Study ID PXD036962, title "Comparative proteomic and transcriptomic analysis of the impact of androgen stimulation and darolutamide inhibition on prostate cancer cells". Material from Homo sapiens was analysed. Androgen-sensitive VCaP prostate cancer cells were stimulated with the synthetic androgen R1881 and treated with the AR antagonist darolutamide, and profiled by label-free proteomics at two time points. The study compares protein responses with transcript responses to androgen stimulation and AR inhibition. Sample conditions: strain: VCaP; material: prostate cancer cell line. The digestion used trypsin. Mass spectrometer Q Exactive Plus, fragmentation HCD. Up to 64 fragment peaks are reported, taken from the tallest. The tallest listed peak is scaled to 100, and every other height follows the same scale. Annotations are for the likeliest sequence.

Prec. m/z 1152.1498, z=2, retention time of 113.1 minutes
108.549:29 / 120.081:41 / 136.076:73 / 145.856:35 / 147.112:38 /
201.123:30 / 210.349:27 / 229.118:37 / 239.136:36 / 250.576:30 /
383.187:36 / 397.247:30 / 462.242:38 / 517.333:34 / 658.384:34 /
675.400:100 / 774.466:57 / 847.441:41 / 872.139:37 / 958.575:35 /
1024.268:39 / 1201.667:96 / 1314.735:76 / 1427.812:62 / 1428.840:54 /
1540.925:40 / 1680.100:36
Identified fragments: {"147.112": "y1", "675.400": "y6", "774.466": "y7", "958.575": "y9", "1201.667": "y11", "1540.925": "y14", "229.118": "b2", "658.384": "y6-17", "201.123": "a2", "136.076": "immonium Y"}
Potential peptides:
  EVGYSGLGLLLNEALVNTSLIK	fairly confident, 90%
Mods: none | Chemical formula: C104H175N25O33 | Theoretical neutral mass: 2302.2784 Da | Precursor error: +2.9 ppm | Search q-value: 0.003 | Taxon: Homo sapiens | Neutral mass: 2302.285 Da | Order taken from the database: E1-V2, G3-G8, N12-E13, A14-L15, N17-I21